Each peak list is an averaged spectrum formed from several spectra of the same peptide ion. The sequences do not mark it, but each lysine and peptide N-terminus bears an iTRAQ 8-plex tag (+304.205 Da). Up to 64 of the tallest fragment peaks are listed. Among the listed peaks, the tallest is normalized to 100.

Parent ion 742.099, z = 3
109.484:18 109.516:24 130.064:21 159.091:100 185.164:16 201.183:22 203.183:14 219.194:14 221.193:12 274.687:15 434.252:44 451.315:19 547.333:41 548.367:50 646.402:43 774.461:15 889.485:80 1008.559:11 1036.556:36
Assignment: ELVQDFWLVIEPK (near certain)
Modified residues: only the fixed ones; Share of listed intensity explained: 76%; Protein: Protein YCF54, chloroplastic (YCF54, Q9LVM3); Species: Arabidopsis thaliana; Residues the ladder does not order: W7-E11
Peak identities: 159.091: imm W, 889.485: b5, 548.367: y2, 434.252: b1, 646.402: b3, 547.333: b2, 1036.556: b6, 451.315: y1, 774.461: b4, 274.687: y2^2, 1008.559: a6

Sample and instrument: Sample source (organism): Arabidopsis thaliana. Fragmentation = HCD.